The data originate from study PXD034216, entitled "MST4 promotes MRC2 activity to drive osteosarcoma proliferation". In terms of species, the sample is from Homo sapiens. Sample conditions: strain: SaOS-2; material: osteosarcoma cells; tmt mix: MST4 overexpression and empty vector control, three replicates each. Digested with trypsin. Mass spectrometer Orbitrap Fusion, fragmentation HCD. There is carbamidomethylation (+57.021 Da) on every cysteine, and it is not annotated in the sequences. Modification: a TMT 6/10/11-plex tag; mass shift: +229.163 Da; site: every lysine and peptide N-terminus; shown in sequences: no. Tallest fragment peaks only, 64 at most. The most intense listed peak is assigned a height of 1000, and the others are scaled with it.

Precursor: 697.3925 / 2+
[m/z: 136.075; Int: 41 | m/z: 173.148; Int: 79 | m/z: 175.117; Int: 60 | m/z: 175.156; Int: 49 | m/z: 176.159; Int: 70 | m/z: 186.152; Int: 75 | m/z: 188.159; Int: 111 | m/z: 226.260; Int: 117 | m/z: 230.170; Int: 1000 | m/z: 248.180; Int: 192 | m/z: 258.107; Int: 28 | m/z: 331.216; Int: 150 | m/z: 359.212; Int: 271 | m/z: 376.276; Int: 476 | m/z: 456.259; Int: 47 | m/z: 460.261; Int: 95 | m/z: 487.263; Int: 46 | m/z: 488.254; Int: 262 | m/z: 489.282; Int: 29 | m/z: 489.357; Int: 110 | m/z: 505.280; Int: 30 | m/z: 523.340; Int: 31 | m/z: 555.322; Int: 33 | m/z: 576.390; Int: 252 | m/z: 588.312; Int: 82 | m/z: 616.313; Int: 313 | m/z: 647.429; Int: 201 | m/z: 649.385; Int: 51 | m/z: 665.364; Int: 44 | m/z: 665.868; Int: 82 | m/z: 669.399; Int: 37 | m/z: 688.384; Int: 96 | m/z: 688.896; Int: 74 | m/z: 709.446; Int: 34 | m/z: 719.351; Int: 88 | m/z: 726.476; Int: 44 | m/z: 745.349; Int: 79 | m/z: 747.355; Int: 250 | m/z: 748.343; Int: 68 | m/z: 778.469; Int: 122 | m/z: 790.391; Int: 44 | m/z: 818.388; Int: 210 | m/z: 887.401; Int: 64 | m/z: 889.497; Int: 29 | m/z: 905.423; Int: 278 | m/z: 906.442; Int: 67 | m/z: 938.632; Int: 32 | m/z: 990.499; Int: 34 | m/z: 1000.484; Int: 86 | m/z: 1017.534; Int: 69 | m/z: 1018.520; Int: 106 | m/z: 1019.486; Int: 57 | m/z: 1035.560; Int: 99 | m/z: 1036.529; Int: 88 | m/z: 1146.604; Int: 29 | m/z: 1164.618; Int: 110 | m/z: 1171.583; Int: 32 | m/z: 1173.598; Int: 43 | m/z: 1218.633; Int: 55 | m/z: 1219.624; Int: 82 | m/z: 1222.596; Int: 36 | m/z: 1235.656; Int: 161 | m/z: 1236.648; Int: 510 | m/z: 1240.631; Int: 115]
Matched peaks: [(230.170, "cleaved tag"), (258.107, "int. EQ"), (331.216, "a1"), (359.212, "b1"), (376.276, "y1"), (460.261, "a2"), (488.254, "b2"), (489.357, "y2"), (576.390, "y3"), (588.312, "a3"), (616.313, "b3"), (647.429, "y4"), (688.384, "precursor-H2O++"), (747.355, "b4"), (778.469, "y5"), (790.391, "a5"), (818.388, "b5"), (887.401, "b6-H2O"), (889.497, "y6-NH3"), (905.423, "b6"), (1000.484, "b7-H2O"), (1018.520, "b7"), (1035.560, "y7")]
First choice: EEQMASIK - 0.99
Mass error: +1.1 ppm
Explained intensity: 60%
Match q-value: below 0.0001
Protein: Inhibitor of growth protein 3 (ING3, Q9NXR8)
Residues: 59-66
Taxon: Homo sapiens